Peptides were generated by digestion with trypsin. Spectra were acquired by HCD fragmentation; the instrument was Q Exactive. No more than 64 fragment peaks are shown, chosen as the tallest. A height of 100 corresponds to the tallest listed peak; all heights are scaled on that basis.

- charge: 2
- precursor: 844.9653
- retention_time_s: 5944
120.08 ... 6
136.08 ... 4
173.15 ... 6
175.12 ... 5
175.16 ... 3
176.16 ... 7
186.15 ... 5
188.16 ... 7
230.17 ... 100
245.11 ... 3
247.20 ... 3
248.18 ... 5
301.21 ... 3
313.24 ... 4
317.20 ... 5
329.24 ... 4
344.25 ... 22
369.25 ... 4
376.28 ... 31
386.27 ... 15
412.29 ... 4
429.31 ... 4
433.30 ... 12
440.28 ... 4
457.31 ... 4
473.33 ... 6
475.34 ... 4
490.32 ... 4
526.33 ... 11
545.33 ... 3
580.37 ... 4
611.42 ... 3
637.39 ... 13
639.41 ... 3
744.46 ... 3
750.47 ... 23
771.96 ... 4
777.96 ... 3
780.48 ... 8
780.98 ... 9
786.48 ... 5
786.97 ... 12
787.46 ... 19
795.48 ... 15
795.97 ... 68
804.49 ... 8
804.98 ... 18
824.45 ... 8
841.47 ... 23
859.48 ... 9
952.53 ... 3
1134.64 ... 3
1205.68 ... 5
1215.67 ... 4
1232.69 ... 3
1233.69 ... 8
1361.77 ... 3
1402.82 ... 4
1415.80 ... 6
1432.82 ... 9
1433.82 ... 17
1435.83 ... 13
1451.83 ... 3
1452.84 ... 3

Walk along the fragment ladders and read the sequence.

For precursor m/z 844.9653 and charge 2+: neutral mass 1687.916 Da.

y ions read from the C-terminal end; the starting point is water plus a proton (19.018):
y1 376.28: +357.26 = K(+229.16)
y2 433.30: +57.02 = G
y3 580.37: +147.07 = F
y4 637.39: +57.02 = G
y5 750.47: +113.08 = L/I
y7 952.53: +202.06 = a gap that may be A + M, or D + S (this step gives no order)
What remains between the final y ion and the whole peptide (MH+)? 736.39 = an unassigned stretch

Start at 1.007 (a proton) and follow the b series from the N-terminus:
b1 386.27: +385.26 = R with the terminal +229.16
b2 457.31: +71.04 = A

Given the precursor mass, the b ion at 457.31 and the y ion at 952.53 break bonds that are 280.09 apart: an unassigned stretch

Together the steps give (tmt)-RA{280.09}{202.06}LGFGK(tmt), with each open stretch written as its mass. I and L are not distinguished.

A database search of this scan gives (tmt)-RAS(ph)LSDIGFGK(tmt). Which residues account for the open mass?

- S(ph)L: calculated 280.082, observed 280.09
- SD: calculated 202.059, observed 202.06
Peptide mass: 1687.906 Da (calculated).

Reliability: 0.90
Alternative assignments: (tmt)-RASLS(ph)DIGFGK(tmt) [0.05]
Assigned peaks (top candidate): 120.08 is Imm-F | 230.17 is cleaved tag | 376.28 is y1 | 386.27 is b1 | 429.31 is a2 | 433.30 is y2 | 440.28 is b2-NH3 | 457.31 is b2 | 526.33 is b3-H3PO4 | 580.37 is y3 | 637.39 is y4 | 639.41 is b4-H3PO4 | 750.47 is y5 | 795.97 is precursor-H3PO4(2+) | 841.47 is b6-H3PO4 | 952.53 is y7 | 1134.64 is y9-H3PO4 | 1205.68 is y10-H3PO4 | 1215.67 is b10-H3PO4